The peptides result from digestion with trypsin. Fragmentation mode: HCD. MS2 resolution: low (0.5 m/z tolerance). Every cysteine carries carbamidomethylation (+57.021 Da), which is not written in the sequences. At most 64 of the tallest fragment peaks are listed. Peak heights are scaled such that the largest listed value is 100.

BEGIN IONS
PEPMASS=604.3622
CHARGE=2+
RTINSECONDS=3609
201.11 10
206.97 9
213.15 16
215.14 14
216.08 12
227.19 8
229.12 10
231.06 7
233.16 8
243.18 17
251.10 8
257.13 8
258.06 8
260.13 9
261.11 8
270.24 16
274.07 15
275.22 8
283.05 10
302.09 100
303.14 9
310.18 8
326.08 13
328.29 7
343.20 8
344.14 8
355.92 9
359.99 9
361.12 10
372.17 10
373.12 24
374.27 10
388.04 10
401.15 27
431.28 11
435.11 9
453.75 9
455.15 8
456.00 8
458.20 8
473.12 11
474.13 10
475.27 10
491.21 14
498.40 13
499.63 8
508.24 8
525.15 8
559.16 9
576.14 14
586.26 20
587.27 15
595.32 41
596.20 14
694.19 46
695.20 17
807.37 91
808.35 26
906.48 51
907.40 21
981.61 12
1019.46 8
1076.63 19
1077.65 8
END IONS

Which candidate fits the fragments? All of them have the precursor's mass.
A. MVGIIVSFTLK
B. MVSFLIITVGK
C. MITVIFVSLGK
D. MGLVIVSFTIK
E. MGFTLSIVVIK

MGLVIVSFTIK, listed as D. Series b and y, matched ions: 9 for A, 4 for B, 3 for C, 12 for D and 4 for E.

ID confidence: very strong
Assigned peaks: 260.13 y2; 274.07 a3; 302.09 b3; 343.20 y3-H2O; 361.12 y3; 373.12 a4; 401.15 b4; 453.75 y8++; 491.21 y4-NH3; 508.24 y4; 694.19 y6; 695.20 y6 13C; 807.37 y7; 808.35 y7 13C; 906.48 y8; 907.40 y8 13C; 1019.46 y9; 1076.63 y10; 1077.65 y10 13C